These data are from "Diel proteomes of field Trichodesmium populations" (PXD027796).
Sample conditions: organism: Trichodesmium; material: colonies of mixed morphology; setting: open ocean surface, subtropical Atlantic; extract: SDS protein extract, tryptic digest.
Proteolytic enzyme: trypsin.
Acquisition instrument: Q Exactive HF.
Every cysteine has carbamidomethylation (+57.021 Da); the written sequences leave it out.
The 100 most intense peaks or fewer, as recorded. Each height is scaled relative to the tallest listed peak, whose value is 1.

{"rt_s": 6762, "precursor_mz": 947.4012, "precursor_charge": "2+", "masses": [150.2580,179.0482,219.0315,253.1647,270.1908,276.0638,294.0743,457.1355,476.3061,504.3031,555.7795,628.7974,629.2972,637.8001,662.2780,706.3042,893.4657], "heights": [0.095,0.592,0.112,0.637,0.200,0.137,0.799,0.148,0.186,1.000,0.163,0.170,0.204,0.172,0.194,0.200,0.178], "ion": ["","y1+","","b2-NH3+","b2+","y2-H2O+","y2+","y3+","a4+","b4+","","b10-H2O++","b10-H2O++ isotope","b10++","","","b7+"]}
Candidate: LRPHPYEFSM[Oxidation]YYDC (very high, 99%)
Calculated mass: 1892.7862 Da
Bonds covered: 7 of 13
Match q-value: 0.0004